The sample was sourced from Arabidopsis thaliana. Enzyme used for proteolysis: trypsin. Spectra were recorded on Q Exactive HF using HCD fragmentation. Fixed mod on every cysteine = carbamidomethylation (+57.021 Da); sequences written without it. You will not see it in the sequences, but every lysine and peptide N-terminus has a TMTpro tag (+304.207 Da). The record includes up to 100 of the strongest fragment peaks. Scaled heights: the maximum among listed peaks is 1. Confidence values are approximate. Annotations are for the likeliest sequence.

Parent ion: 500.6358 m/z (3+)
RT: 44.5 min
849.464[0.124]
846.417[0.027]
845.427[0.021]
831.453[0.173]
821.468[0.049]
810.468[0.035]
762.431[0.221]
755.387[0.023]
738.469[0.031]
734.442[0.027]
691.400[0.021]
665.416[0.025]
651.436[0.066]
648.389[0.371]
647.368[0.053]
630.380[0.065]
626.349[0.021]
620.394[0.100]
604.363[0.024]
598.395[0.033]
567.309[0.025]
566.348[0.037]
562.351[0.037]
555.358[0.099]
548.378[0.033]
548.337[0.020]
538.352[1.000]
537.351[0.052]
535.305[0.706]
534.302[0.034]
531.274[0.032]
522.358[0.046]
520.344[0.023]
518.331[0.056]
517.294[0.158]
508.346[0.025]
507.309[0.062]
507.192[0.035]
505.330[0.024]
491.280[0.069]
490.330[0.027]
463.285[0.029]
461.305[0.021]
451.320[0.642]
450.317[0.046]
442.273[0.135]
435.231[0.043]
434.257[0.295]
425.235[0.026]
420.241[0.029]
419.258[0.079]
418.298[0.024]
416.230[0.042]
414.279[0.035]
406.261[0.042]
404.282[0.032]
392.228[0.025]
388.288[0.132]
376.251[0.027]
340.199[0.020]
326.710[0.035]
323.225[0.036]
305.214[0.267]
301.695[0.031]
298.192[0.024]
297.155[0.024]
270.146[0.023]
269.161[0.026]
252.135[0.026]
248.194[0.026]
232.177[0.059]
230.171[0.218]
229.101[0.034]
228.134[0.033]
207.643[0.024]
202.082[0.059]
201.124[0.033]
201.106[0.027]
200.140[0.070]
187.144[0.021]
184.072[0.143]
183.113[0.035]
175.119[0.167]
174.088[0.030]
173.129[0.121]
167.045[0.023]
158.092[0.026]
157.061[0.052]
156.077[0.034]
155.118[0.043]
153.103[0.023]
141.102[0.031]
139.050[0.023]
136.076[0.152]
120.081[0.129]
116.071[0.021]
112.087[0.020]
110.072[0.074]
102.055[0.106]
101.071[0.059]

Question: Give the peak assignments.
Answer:
538.35	y2
535.31	b2
451.32	y1
648.39	b3
434.26	b1
305.21	whole tag
762.43	b4
831.45	b5-H2O
517.29	b2-H2O
184.07	int. NS-H2O
849.46	b5
173.13	int. SI-CO
102.06	imm. E
620.39	a3
200.14	int. IN-CO
651.44	y3
630.38	b3-H2O
507.31	a2
202.08	int. NS
821.47	a5
406.26	a1
183.11	int. SI-H2O
228.13	int. IN
201.12	int. SI
738.47	y4
174.09	int. NS-CO
734.44	a4
520.34	y2-H2O

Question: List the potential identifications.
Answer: ETINSISK [high, 99%]

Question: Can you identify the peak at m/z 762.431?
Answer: m/z 762.431 is assigned as b4, that is, the first 4 residues (ETIN), charge 1+.

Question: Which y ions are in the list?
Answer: y1, y2, y3 and y4.